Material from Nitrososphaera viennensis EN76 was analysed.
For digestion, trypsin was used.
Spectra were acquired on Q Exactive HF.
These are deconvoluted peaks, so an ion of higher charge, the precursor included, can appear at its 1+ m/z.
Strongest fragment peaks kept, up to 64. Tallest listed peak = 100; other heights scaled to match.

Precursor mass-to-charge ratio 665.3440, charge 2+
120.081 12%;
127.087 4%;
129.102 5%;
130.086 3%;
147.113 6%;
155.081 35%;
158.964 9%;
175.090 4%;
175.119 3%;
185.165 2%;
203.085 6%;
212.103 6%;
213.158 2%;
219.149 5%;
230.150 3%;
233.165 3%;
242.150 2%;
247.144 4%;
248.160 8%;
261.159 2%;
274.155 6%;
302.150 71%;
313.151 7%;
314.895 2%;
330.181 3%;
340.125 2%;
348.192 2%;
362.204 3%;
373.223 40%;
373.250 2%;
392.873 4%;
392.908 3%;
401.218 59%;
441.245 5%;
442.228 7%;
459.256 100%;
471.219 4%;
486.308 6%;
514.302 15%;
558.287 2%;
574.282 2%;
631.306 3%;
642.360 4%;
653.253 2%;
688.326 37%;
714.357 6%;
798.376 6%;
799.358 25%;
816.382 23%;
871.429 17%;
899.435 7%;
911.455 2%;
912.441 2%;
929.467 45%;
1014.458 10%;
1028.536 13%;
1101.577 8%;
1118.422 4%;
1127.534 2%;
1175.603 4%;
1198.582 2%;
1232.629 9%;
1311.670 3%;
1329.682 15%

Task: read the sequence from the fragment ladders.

For precursor m/z 665.3440 and charge 2+: neutral mass 1328.673 Da.

y series read C-terminus first; origin at water plus a proton (19.018):
y1 147.113: +128.095 = K
y2 248.160: +101.047 = T
y3 362.204: +114.044 = N
y4 459.256: +97.052 = P
y5 574.282: +115.026 = D
y6 631.306: +57.024 = G
y7 688.326: +57.020 = G
y8 816.382: +128.056 = Q
y9 929.467: +113.085 = L/I
y10 1028.536: +99.069 = V
y11 1175.603: +147.067 = F
y12 1232.629: +57.026 = G
Remainder from the last y ion to MH+: 97.05 = P

The b ions, taken from the N-terminus, build up from a proton (1.007):
b2 155.081: +154.074 = a gap, perhaps G + P
b3 302.150: +147.069 = F
b4 401.218: +99.068 = V
b5 514.302: +113.084 = L/I
b6 642.360: +128.058 = Q
b? 871.429: +229.069 = a gap, perhaps D + N

The matched peptide is PGFVIQGGDPNTK, calculated mass 1328.672 Da. Note that the steps do not separate L from I.

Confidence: 0.99
Peaks accounted for: imm(F) (120.08) | a2 (127.09) | y1-H2O (129.10) | y1-NH3 (130.09) | y1 (147.11) | b2 (155.08) | VI-CO internal (185.17) | PN internal (212.10) | VI internal (213.16) | FV-CO internal (219.15) | y2-H2O (230.15) | IQ internal (242.15) | FV internal (247.14) | y2 (248.16) | a3 (274.16) | b3 (302.15) | PNT internal (313.15) | y3 (362.20) | a4 (373.22) | b4 (401.22) | y4-H2O (441.25) | y4-NH3 (442.23) | y4 (459.26) | a5 (486.31) | b5 (514.30) | y5 (574.28) | y6 (631.31) | b6 (642.36) | y7 (688.33) | y8-H2O (798.38) | y8-NH3 (799.36) | y8 (816.38) | b9 (871.43) | y9-H2O (911.46) | y9-NH3 (912.44) | y9 (929.47) | y10 (1028.54) | y11 (1175.60) | y12 (1232.63) | parent (1329.68)